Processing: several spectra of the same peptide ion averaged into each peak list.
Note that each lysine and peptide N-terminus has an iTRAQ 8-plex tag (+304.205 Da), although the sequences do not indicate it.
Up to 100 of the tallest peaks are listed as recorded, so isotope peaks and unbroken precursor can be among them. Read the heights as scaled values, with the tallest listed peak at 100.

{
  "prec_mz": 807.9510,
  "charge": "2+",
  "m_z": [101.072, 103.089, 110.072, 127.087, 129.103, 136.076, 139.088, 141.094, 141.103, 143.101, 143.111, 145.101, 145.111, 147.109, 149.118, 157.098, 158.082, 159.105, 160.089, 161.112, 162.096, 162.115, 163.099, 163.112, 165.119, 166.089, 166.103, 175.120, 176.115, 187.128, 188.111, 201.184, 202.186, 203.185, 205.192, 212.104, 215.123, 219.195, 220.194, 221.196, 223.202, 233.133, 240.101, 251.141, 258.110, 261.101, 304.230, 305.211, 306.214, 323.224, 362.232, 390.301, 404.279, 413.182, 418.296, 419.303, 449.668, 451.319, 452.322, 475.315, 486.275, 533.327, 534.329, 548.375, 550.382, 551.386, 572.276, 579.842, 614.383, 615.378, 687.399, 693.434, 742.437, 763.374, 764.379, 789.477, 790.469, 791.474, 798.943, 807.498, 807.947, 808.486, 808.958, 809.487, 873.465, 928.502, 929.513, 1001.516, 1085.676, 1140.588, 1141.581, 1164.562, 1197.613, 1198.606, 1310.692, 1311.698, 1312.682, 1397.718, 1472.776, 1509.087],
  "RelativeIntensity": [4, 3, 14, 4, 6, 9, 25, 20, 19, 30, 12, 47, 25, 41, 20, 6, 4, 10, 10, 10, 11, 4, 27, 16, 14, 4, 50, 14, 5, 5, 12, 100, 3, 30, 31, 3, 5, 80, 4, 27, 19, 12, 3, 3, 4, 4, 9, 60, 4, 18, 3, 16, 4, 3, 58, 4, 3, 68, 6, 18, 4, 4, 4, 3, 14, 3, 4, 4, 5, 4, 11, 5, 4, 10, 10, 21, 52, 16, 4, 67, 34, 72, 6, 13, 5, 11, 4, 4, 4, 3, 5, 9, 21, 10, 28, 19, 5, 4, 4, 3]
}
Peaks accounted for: 451.319 y1 +K, 614.383 y2 +Y, 742.437 y3 +Q, 928.502 y5 +GE, 1140.588 y7 +PD, 1197.613 y8 +G, 418.296 b1 +I, 475.315 b2 +G, 687.399 b4 +PD, 873.465 b6 +GE, 1001.516 b7 +Q, 1164.562 b8 +Y, 390.301 a1, 798.943 prec-H2O^2, 807.947 prec^2, 101.072 imm. Q, 136.076 imm. Y, 305.211 tag ion, 306.214 tag ion isotope, 419.303 b1 isotope, 452.322 y1 isotope, 615.378 y2 isotope, 929.513 y5 isotope, 1198.606 y8 isotope
Top candidate: IGPDGEQYK (secure)
Modified residues: only the fixed ones
Elemental formula: C58[13C]14H115N17[15N]2O22
Calculated monoisotopic mass: 1613.8874 Da
Residues the ladder does not order: P3-D4, G5-E6

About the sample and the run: The specimen is from Escherichia coli. Fragmentation method: HCD.